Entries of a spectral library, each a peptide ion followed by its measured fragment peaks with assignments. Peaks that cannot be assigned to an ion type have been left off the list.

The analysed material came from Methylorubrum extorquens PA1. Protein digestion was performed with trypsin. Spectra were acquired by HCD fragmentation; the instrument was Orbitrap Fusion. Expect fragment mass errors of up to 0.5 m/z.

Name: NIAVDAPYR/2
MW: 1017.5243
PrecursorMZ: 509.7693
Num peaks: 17
157.1 3 y1-H2O
175.2 4 y1
200.2 100 a2
211.1 3 b2-NH3
228.1 36 b2
271.2 2 a3
299.3 17 b3
418.2 5 y3-NH3
435.3 2 y3
506.2 40 y4
507.3 10 y4 iso1
621.3 21 y5
622.3 5 y5 iso1
720.5 20 y6
721.5 3 y6 iso1
791.4 58 y7
792.5 17 y7 iso1
Posterior probability: 99%

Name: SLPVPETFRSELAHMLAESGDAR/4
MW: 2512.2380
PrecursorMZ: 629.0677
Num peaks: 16
173.1 34 a2
201.3 6 b2
246.2 14 y2
543.8 5 y10^2+
634.5 6 y6
635.4 2 y6 iso1
700.4 3 y13^2+
705.4 10 y7
706.7 100 y19^3+
771.9 9 y21^3+
818.5 8 y8
819.4 3 y8 iso1
946.3 2 y17^2+
949.6 8 y9
950.5 2 y9 iso1
1059.3 27 y19^2+
Posterior probability: 99%